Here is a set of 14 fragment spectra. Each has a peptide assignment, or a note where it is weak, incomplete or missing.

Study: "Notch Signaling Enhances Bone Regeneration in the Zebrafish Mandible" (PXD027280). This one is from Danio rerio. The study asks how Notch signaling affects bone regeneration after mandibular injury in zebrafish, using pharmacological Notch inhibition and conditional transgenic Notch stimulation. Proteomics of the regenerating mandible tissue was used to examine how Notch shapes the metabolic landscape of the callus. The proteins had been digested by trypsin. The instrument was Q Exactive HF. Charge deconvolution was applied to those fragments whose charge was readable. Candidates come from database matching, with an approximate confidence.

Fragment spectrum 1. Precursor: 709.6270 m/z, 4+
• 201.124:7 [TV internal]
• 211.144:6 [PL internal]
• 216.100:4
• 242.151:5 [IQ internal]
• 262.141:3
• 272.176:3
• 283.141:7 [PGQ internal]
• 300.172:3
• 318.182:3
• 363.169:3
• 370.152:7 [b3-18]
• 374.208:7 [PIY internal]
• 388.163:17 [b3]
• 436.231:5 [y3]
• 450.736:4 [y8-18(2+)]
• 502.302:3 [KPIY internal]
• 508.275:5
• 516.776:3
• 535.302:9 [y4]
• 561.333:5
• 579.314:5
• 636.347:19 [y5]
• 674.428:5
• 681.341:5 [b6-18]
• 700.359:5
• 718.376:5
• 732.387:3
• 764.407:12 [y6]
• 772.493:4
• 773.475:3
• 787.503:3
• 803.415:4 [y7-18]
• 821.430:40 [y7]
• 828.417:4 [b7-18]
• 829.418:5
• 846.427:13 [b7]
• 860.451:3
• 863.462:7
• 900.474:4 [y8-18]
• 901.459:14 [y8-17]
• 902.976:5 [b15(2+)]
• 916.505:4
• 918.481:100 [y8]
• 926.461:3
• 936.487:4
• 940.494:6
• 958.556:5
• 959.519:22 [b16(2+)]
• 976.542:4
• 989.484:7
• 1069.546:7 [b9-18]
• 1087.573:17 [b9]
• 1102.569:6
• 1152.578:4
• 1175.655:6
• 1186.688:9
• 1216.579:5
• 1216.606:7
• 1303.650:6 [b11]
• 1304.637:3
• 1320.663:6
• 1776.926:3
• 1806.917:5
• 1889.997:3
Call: SYHPLTFIQTDKPIYIPGQTVNFR, highly likely, 90%
Taxon: Danio rerio; Stretches of unproven order: S1-H3, P4-F7, I8-Q9, T10-D11, K12-Y15, N22-R24

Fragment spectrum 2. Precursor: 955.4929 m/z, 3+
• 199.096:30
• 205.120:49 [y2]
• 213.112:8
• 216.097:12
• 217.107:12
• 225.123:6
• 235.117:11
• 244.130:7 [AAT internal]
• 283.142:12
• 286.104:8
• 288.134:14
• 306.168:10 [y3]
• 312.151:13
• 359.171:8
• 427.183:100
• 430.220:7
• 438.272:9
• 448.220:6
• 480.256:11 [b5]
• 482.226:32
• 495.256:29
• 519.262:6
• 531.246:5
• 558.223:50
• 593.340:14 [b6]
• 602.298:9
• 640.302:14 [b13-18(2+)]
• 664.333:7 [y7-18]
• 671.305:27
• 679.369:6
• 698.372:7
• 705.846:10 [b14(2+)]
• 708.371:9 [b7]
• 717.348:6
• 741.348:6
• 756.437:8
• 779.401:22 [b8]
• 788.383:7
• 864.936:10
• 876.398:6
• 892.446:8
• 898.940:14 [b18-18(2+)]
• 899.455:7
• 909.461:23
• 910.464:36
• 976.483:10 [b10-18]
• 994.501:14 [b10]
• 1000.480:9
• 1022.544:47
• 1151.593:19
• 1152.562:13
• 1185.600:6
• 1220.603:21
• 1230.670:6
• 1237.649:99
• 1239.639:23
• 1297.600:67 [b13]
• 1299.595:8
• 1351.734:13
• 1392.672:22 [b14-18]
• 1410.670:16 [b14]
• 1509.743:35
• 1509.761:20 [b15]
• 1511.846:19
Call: GLHTAIDASQSTDLVFASILAAFSAATSV, highly likely, 90%
Taxon: Danio rerio; Stretches of unproven order: G1-A5, S9-Q10, S11-D13, F16-A26, S28-V29

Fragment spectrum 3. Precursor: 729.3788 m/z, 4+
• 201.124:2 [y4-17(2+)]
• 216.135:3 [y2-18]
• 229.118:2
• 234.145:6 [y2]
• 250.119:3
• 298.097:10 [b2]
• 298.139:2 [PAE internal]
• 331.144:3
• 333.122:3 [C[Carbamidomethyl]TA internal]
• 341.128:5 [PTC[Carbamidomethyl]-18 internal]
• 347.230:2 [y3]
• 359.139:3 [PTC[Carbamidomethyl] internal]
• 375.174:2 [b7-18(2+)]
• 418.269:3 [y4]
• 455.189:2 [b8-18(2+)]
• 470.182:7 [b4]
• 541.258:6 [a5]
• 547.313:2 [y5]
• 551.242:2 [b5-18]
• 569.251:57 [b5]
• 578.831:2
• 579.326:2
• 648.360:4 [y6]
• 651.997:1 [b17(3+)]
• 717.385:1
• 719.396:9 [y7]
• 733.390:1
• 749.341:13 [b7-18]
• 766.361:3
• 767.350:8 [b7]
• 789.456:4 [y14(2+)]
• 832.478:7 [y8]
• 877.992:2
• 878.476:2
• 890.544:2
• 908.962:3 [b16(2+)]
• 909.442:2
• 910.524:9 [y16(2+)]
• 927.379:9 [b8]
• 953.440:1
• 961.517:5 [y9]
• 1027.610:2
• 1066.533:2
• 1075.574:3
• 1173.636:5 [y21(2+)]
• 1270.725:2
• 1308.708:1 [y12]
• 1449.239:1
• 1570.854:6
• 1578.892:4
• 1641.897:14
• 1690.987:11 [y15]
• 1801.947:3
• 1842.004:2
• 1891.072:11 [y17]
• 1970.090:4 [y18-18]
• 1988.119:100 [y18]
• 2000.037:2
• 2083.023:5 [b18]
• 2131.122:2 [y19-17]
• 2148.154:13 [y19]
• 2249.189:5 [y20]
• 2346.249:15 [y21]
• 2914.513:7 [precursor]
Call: HC[Carbamidomethyl]TAVPTC[Carbamidomethyl]PAELLRPIHEIATEAISK, almost certain, 99%
Taxon: Danio rerio; Stretches of unproven order: H1-C2, T3-A4, L13-R14, P15-I16, S25-K26

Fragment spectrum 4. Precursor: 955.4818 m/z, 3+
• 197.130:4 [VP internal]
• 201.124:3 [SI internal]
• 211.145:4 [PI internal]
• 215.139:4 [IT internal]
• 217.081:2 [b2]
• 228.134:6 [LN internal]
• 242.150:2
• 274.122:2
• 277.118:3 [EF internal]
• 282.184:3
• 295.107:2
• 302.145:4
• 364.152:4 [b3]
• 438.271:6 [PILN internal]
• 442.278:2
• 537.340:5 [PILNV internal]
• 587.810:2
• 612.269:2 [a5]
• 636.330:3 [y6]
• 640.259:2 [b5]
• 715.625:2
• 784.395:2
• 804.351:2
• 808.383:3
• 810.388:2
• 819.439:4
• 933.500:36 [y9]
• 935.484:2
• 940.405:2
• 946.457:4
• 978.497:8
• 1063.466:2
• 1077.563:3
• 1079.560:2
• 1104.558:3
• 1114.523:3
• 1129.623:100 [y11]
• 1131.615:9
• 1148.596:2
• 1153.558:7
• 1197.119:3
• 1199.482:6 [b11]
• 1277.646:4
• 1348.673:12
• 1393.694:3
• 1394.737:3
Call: SEFFEQGGSETPILNVPVPSITASTTR, highly likely, 90%
Taxon: Danio rerio; Stretches of unproven order: S1-E2, F4-E5, Q6-T11, P12-V16, P17-V18, P19-I21, T22-R27

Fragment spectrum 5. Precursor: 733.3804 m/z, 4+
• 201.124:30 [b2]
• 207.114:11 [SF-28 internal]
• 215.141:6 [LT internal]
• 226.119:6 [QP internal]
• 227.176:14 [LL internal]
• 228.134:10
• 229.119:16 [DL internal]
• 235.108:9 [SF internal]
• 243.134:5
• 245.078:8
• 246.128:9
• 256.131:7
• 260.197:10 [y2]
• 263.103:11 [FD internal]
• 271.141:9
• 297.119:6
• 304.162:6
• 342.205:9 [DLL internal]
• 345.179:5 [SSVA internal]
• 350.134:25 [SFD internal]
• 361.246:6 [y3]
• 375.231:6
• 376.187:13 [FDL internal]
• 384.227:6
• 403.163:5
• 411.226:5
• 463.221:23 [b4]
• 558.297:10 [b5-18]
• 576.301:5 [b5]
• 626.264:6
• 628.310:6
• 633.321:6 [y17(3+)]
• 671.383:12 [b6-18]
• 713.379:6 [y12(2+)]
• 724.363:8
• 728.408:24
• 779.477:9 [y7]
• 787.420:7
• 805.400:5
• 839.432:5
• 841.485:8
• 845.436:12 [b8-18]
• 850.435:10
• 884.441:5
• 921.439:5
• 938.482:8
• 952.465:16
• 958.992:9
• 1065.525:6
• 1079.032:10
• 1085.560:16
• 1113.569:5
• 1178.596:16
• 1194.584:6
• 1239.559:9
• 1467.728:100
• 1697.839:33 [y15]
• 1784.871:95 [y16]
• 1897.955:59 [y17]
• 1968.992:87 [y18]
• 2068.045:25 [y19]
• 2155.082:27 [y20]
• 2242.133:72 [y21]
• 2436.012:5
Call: ISFDLLSSVALSGTNHEHDQPAHLTLK, almost certain, 99%
Taxon: Danio rerio; Stretches of unproven order: I1-S2, F3-D4, G13-N15, H16-Q20, P21-L24, L26-K27

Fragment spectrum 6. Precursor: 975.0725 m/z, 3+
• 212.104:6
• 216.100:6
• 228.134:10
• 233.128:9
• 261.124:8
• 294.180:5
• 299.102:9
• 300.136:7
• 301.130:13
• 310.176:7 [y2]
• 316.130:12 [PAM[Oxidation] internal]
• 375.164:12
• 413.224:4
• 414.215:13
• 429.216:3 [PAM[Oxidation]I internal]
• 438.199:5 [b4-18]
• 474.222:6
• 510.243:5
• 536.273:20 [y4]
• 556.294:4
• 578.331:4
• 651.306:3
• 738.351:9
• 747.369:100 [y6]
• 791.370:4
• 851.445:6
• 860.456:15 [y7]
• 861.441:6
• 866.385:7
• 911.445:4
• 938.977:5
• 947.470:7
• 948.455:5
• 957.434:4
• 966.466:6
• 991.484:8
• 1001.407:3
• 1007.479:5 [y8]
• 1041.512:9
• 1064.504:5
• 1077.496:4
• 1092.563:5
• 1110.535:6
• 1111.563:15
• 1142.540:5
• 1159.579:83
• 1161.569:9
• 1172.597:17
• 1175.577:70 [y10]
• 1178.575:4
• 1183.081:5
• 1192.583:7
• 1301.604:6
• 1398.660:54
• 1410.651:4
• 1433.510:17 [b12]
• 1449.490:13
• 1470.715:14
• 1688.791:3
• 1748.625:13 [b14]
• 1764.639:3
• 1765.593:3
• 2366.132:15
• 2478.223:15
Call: KPDDWDEDMDGEWEPAM[Oxidation]IPNPEYK, about even, 45% or KPDDWDEDM[Oxidation]DGEWEPAMIPNPEYK, about even, 45%
The fragments leave the site open.
Taxon: Danio rerio

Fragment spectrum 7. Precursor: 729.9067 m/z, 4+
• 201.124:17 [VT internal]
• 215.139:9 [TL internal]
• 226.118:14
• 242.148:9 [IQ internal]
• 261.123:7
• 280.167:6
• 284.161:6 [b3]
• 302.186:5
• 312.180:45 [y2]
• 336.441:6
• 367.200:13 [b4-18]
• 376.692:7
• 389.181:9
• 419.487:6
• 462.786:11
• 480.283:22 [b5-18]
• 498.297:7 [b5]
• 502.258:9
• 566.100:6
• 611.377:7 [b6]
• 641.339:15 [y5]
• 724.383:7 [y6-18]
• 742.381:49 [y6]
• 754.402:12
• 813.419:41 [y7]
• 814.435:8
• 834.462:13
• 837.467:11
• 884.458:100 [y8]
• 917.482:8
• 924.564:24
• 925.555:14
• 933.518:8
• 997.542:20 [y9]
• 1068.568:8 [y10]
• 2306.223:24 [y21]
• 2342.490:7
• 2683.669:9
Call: SPVTLLSSSIIVHIIQC[Carbamidomethyl]AIAATTLDHR, highly likely, 90%
Taxon: Danio rerio; Stretches of unproven order: S1-V3, T4-L5, S7-C17, T23-D25, H26-R27

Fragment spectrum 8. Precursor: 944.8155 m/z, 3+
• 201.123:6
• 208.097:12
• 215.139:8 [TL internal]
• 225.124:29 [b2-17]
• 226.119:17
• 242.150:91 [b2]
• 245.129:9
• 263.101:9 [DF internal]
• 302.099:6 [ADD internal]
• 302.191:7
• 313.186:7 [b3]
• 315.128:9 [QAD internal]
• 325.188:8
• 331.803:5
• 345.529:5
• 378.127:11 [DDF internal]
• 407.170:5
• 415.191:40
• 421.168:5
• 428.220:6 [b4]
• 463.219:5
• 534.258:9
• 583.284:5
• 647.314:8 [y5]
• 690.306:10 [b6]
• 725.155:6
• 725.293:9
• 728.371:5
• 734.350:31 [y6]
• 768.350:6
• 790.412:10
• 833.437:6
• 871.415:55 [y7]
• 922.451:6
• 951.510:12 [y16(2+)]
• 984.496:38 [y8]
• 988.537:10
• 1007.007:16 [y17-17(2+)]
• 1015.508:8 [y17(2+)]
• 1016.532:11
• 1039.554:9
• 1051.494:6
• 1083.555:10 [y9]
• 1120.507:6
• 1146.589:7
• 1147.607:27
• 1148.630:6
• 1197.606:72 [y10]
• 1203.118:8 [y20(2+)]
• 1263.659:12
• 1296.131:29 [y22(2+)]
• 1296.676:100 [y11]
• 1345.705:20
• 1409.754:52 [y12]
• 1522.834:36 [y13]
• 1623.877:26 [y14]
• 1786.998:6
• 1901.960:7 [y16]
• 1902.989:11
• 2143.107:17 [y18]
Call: LQADDFLQDYTLLVNVIHSEELEK, almost certain, 99%
Taxon: Danio rerio; Stretches of unproven order: L1-Q2, D5-F6, D9-Y10, E20-K24

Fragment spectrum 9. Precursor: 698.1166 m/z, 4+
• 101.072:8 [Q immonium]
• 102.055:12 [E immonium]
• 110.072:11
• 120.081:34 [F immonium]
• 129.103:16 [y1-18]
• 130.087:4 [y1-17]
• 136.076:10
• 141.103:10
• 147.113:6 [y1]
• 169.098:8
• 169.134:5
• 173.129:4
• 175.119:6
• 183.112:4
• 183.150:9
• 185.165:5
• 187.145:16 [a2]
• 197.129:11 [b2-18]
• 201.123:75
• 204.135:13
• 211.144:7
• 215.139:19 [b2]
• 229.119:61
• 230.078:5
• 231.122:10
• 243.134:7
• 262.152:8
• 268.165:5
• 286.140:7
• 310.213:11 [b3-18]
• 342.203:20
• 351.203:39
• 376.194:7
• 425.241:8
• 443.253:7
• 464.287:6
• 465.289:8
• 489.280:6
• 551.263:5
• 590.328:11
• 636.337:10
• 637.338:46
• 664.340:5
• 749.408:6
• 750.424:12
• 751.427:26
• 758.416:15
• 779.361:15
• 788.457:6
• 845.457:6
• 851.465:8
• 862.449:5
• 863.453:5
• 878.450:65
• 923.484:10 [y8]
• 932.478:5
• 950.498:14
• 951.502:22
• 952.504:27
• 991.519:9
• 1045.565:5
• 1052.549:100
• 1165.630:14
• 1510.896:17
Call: LTLMC[Carbamidomethyl]ETAPAPLVLDLQGDLESFKK, about even, 60%

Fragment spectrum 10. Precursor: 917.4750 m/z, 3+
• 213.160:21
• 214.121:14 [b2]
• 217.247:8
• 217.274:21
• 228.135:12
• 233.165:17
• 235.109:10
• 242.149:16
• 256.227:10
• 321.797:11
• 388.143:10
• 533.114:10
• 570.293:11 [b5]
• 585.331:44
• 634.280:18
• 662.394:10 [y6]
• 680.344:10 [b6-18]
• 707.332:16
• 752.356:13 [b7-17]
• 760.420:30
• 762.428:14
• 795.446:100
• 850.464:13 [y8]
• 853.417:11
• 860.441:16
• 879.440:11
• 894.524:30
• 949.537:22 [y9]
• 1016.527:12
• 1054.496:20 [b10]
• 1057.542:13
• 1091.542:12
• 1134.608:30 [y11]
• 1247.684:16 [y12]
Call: NVQLDQAGEVSYQALNAVTSAMLTVK, highly likely, 90%
Taxon: Danio rerio; Stretches of unproven order: N1-V2, Q3-D5, Q6-V10, S11-A14, N16-A17, T19-S20, A21-K26

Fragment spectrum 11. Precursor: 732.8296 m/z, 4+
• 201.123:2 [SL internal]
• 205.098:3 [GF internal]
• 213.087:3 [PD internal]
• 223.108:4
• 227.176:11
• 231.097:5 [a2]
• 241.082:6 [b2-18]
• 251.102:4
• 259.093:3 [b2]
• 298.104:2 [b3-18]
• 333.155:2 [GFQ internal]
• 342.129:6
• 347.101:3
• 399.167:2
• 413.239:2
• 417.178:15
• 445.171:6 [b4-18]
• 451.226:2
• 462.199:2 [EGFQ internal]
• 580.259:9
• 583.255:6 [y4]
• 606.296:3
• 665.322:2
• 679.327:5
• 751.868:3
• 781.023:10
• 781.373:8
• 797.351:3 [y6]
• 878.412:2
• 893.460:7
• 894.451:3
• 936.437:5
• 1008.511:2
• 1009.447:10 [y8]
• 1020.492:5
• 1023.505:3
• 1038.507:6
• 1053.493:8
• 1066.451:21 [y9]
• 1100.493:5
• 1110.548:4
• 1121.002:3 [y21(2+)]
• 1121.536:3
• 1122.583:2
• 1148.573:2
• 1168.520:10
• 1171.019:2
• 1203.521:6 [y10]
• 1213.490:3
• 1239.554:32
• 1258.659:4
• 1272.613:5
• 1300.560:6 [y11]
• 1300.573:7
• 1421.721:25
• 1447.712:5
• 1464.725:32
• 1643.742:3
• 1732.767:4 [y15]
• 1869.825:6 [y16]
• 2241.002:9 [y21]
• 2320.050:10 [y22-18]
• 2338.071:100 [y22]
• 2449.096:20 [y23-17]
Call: EEGFQPGGGSLHSIMTPHGPDVDC[Carbamidomethyl]FEK, highly likely, 90%
Taxon: Danio rerio; Stretches of unproven order: G3-Q5, G7-L11, S13-T16, P20-D21, V22-D23, C24-K27

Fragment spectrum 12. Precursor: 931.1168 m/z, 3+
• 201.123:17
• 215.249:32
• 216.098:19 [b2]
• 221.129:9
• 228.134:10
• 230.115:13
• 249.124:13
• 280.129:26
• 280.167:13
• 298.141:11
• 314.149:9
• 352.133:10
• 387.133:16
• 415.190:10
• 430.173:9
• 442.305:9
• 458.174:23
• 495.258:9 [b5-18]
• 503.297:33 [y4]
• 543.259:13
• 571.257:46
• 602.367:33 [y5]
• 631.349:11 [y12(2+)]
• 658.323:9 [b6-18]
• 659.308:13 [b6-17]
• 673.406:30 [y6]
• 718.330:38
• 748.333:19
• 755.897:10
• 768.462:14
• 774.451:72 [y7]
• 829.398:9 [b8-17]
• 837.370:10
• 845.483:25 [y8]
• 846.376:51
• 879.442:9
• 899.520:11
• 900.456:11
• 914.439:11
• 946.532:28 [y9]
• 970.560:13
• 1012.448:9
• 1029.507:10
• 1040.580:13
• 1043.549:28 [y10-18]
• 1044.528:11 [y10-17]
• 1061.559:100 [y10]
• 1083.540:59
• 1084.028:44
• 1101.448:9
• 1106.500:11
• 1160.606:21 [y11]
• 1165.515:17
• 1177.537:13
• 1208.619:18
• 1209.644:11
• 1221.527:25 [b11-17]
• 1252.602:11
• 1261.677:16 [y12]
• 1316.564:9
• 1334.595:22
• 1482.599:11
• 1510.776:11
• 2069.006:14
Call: NTPSIYGLC[Carbamidomethyl]MTEYTVDTATAVTLNR, highly likely, 90%
Taxon: Danio rerio; Stretches of unproven order: N1-T2, P3-Y13, T22-R25

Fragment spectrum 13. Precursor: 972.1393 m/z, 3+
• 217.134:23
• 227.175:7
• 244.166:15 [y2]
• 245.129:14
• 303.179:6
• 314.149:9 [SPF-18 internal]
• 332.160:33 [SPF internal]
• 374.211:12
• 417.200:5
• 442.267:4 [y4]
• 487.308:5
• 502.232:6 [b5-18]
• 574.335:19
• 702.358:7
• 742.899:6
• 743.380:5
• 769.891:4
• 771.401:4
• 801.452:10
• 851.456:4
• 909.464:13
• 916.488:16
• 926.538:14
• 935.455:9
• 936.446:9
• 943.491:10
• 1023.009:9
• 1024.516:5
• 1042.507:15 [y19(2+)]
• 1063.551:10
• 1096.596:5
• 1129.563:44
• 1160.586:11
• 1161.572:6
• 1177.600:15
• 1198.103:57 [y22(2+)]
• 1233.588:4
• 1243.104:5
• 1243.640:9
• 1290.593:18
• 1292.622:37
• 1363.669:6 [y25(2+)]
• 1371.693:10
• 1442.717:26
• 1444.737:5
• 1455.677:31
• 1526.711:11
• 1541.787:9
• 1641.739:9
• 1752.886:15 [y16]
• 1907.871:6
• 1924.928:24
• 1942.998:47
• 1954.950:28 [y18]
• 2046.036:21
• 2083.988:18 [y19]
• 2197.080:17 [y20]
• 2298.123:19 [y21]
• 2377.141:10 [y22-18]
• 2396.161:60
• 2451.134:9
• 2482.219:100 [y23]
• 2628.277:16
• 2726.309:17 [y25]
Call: TSPFSPTLESDSQTFRPISSGYSPTPK, highly likely, 90%
Taxon: Danio rerio; Stretches of unproven order: T1-S2, P3-F4, S10-D11, S12-S23, P24-T25, P26-K27

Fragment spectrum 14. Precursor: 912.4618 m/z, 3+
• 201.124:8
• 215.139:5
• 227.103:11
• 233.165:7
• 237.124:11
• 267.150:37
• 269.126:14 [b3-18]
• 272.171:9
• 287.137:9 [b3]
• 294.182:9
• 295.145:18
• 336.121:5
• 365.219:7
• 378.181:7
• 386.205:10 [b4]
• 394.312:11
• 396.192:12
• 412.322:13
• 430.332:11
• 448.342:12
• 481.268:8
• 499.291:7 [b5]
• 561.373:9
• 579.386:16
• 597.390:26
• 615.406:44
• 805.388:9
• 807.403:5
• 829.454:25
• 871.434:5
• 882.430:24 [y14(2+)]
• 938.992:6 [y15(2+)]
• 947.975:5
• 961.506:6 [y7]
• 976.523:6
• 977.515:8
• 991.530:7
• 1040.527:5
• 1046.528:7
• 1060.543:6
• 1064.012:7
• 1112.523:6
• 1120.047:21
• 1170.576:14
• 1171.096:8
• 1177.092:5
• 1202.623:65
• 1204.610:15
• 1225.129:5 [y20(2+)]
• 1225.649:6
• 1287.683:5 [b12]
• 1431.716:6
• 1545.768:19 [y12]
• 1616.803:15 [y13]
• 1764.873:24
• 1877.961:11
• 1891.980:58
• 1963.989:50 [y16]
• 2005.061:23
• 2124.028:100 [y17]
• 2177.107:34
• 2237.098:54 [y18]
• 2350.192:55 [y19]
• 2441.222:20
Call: GTQVLLC[Carbamidomethyl]SLFAPVC[Carbamidomethyl]LDRPLYPC[Carbamidomethyl]R, almost certain, 98%
Taxon: Danio rerio; Stretches of unproven order: G1-Q3, V13-D16, R17-R23